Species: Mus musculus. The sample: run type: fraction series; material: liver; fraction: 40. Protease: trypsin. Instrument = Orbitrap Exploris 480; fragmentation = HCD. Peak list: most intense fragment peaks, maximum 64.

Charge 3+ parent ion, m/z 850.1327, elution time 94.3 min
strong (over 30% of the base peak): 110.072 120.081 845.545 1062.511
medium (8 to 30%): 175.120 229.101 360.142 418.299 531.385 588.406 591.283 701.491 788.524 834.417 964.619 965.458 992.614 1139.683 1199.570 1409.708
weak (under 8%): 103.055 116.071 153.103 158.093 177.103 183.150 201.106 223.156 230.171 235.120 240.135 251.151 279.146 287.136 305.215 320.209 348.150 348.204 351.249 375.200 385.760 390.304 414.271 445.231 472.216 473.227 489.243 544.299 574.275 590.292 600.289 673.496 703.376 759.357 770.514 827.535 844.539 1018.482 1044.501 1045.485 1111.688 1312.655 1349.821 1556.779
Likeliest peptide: [+304.2071]-LLGLSGFFPLHPMMITNAER [very high]
Modified residues: a TMTpro tag on the N-terminus; Explained intensity: 92%; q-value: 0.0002; Protein match: Small ribosomal subunit protein bS16m (Mrps16, Q9CPX7); Location: 90-109; Taxon: Mus musculus; Neutral mass: 2547.376 Da; Order not shown by the fragments: A18-E19
Annotated peaks:
| m/z | ion |
|---|---|
| 110.07 | imm H |
| 120.08 | imm F |
| 158.09 | y1-NH3 |
| 175.12 | y1 |
| 201.11 | int(PM-CO) |
| 223.16 | int(LH-CO) |
| 229.10 | int(PM) |
| 235.12 | int(HP) |
| 251.15 | int(LH) |
| 287.14 | y2-NH3 |
| 305.22 | intact tag |
| 348.20 | int(PLH) |
| 360.14 | int(PMM) |
| 375.20 | y3 |
| 390.30 | a1 |
| 418.30 | b1 |
| 472.22 | y4-NH3 |
| 473.23 | int(PMMI) |
| 489.24 | y4 |
| 531.39 | b2 |
| 574.28 | int(PMMIT) |
| 588.41 | b3 |
| 590.29 | y5 |
| 591.28 | y10-H2O++ |
| 600.29 | y10++ |
| 673.50 | a4 |
| 701.49 | b4 |
| 703.38 | y6 |
| 770.51 | b5-H2O |
| 788.52 | b5 |
| 827.54 | b6-H2O |
| 834.42 | y7 |
| 845.55 | b6 |
| 964.62 | a7 |
| 965.46 | y8 |
| 992.61 | b7 |
| 1044.50 | y9-H2O |
| 1045.49 | y9-NH3 |
| 1062.51 | y9 |
| 1111.69 | a8 |
| 1139.68 | b8 |
| 1199.57 | y10 |
| 1312.66 | y11 |
| 1349.82 | b10 |
| 1409.71 | y12 |
| 1556.78 | y13 |